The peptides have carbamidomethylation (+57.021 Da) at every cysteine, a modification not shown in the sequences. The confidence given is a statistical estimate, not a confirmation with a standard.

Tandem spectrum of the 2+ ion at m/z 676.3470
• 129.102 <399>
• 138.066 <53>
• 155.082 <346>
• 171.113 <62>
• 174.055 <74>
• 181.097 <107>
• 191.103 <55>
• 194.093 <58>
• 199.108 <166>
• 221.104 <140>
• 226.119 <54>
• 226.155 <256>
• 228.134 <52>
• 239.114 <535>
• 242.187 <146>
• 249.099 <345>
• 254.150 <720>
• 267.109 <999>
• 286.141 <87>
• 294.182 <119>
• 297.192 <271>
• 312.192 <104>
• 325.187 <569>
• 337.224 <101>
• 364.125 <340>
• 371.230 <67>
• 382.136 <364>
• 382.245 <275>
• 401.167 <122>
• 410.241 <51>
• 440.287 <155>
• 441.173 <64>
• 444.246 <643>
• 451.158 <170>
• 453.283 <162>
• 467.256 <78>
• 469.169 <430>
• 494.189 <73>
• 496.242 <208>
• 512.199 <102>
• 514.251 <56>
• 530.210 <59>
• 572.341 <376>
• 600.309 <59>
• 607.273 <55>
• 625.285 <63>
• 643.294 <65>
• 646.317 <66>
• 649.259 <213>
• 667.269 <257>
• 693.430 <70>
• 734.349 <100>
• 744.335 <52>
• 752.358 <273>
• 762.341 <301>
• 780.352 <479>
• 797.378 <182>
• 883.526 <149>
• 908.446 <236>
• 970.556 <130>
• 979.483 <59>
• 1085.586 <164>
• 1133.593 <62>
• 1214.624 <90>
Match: HEDSPTIKPGVAT
How sure: very strong
Modifications: none; Molecular formula: C58H94N16O21; Intensity explained: 78%; Bond coverage: 8 of 12; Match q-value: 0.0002; Observed mass: 1350.679 Da
Fragment matches:
ion	m/z
y2	191.103
y5	444.246
y6	572.341
y9	883.526
y10	970.556
y11	1085.586
y12	1214.624
b2	267.109
b3	382.136
b4	469.169
b6	667.269
b7	780.352
b8	908.446
b2-H2O	249.099
b3-H2O	364.125
b4-H2O	451.158
b6-H2O	649.259
b7-H2O	762.341
a2	239.114
a4	441.173
a7	752.358
internal PG	155.082
internal VA	171.113
internal PT-H2O	181.097
internal PT	199.108
internal KP	226.155
internal GVA	228.134
internal IK	242.187
internal PGV	254.150
internal SPT	286.141
internal PTI-H2O	294.182
internal PTI	312.192
internal PGVA	325.187
internal KPGV	382.245
internal DSPT	401.167
internal PTIK	440.287

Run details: The material is from Caenorhabditis elegans. Experimental condition: strain: syp-4::ha(ie29); gfp::cosa-1(meIs8); genotype: HA-tagged SYP-4, GFP-tagged COSA-1; material: meiotic nuclei from germline; time: young adult (48 hours after L1); medium: peptone-enriched nematode growth medium with E. coli OP50; treatment: bait: anti-HA antibody (SYP-4::HA); extract: anti-HA immunoprecipitation, in-gel digestion. The digesting enzyme was chymotrypsin.